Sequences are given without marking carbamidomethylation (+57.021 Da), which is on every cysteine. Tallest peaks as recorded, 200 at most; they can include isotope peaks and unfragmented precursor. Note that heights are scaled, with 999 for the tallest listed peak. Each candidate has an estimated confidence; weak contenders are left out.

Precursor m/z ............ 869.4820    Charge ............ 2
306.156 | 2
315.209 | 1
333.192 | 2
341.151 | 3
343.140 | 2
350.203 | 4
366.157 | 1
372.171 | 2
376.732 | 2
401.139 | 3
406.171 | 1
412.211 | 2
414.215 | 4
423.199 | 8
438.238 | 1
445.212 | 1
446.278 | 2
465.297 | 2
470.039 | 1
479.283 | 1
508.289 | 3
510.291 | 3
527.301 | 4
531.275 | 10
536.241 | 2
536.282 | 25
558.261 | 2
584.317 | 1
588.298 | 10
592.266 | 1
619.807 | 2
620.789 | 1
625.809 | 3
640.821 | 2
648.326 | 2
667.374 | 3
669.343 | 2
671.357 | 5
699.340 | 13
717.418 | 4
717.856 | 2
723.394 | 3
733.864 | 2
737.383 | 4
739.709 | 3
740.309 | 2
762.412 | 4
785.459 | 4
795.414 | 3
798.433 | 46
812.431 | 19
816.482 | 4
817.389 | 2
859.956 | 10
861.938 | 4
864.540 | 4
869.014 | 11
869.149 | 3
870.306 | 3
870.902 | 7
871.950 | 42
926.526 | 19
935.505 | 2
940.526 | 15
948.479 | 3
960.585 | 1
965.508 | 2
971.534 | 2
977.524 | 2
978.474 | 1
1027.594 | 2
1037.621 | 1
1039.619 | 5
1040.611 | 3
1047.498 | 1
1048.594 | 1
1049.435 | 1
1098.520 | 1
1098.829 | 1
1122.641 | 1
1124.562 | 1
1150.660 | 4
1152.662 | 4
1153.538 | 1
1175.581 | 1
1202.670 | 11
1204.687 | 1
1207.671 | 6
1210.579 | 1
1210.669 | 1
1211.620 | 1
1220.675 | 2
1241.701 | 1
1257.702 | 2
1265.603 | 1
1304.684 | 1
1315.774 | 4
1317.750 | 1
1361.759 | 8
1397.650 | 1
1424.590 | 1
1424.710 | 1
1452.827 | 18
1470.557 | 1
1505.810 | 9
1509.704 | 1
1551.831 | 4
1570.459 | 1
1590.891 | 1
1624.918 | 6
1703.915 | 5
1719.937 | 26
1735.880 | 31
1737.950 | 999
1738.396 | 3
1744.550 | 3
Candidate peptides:
1. IEERK(+86.04)IALYELM(+15.99)K (doubtful)
Precursor neutral mass: 1736.949 Da
Ions assigned: 372.171 b3; 536.282 y4; 699.340 y5; 812.431 y6; 926.526 b7; 1039.619 b8; 1202.670 b9; 1210.669 y9; 1737.950 prec

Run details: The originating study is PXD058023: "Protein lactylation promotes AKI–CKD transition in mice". Organism(s): Mus musculus. Sample details: material: kidney. The enzyme used for digestion was trypsin. Data were collected on timsTOF Pro. Peaks come from MaxQuant's processed lists, in which most multiply charged fragments are given as 1+.